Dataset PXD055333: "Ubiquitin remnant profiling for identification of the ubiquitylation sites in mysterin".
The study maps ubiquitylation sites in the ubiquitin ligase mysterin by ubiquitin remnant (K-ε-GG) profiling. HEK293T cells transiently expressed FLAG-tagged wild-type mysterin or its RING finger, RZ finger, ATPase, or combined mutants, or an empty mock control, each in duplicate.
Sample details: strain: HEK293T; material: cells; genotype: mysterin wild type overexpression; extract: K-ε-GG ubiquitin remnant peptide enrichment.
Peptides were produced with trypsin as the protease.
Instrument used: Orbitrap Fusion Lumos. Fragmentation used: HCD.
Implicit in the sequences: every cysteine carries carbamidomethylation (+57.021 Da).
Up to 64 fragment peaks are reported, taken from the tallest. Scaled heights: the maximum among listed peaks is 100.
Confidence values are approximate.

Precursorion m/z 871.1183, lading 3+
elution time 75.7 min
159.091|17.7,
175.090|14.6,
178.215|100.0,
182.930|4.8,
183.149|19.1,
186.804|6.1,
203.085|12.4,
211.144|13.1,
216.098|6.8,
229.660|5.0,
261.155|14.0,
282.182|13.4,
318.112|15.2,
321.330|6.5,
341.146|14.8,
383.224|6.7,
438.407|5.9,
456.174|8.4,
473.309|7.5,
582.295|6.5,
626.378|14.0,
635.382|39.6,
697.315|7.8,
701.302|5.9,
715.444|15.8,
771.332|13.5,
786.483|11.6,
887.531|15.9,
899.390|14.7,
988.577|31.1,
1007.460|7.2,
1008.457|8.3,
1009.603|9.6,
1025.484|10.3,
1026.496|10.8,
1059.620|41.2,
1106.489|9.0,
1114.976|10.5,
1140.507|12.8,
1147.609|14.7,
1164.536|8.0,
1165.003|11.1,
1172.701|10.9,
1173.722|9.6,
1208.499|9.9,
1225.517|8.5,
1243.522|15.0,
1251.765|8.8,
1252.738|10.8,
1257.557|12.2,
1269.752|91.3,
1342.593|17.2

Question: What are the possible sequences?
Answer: AMDPQDLQNTEVPIATTAK(+114.04)LVNK (confidence 0.99)

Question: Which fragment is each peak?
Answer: 175.090 a2 | 183.149 int PI-CO | 203.085 b2 | 211.144 int PI | 216.098 int NT | 261.155 y2 | 282.182 int PIA | 318.112 b3 | 341.146 int DPQ | 456.174 int DPQD | 473.309 y4 | 626.378 y11-H2O(2+) | 635.382 y11(2+) | 715.444 y5 | 771.332 b7 | 786.483 y6 | 887.531 y7 | 899.390 b8 | 988.577 y8 | 1059.620 y9 | 1147.609 y20(2+) | 1172.701 y10 | 1225.517 b11-H2O | 1243.522 b11 | 1252.738 y11-NH3 | 1269.752 y11 | 1342.593 b12

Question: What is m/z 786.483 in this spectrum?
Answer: Ion: y6. m/z: 786.483. Corresponds to the last 6 residues (AKLVNK), charge 1+.